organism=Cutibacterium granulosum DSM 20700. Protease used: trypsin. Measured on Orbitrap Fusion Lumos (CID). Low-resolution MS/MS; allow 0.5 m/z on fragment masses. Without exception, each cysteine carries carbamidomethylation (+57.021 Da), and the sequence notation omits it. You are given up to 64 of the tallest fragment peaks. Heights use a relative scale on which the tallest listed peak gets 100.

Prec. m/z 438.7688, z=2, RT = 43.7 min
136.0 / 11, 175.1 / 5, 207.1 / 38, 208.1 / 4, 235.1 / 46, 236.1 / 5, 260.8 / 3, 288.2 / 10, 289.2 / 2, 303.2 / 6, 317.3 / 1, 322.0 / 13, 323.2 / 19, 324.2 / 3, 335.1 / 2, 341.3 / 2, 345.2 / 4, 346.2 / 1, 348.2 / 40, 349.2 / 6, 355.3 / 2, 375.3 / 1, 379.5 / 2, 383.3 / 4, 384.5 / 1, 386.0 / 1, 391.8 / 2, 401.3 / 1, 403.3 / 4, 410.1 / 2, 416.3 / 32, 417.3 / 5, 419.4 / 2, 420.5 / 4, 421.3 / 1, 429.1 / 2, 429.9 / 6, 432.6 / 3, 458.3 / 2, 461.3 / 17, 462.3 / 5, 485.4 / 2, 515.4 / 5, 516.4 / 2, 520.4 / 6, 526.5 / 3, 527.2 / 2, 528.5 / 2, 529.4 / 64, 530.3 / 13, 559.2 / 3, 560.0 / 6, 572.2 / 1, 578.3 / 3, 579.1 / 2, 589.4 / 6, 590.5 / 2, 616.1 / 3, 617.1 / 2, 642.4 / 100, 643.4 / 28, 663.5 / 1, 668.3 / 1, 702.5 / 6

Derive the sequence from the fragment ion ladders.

Converting the precursor at m/z 438.7688 (2+) to neutral mass gives 875.523 Da.

For the y series, read from the C-terminus and start from water plus a proton (19.018):
y1 175.1: +156.1 = R
y2 288.2: +113.1 = L/I
y3 416.3: +128.1 = K/Q
y4 529.4: +113.1 = L/I
y5 642.4: +113.0 = L/I
Step from the final y ion to the whole peptide (MH+): 234.1 = a gap, perhaps A + Y, or F + S, or H + P, or M(+15.99) + S

The b ions, taken from the N-terminus, build up from a proton (1.007):
b2 235.1: +234.1 = a gap, perhaps A + Y, or F + S, or H + P, or M(+15.99) + S
b3 348.2: +113.1 = L/I
b4 461.3: +113.1 = L/I
b5 589.4: +128.1 = K/Q
b6 702.5: +113.1 = L/I
Gap from the last b ion to MH+ - H2O: 156.0 = R

The steps fix [234.1 Da]LL(K/Q)LR, where a mass stands for residues that they leave open. Mass does not tell L from I, so L stands for either.

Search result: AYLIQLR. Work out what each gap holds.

234.1 Da is AY, whose residues add up to 234.100.
Its calculated mass is 875.523 Da, and the precursor gives 875.523.

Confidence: very strong
Peaks accounted for: 136.0 = Imm-Y, 175.1 = y1, 207.1 = a2, 235.1 = b2, 288.2 = y2, 322.0 = y5 2+, 348.2 = b3, 403.3 = y6 2+, 416.3 = y3, 417.3 = y3 M+1, 461.3 = b4, 462.3 = b4 M+1, 529.4 = y4, 530.3 = y4 M+1, 589.4 = b5, 590.5 = b5 M+1, 642.4 = y5, 643.4 = y5 M+1, 702.5 = b6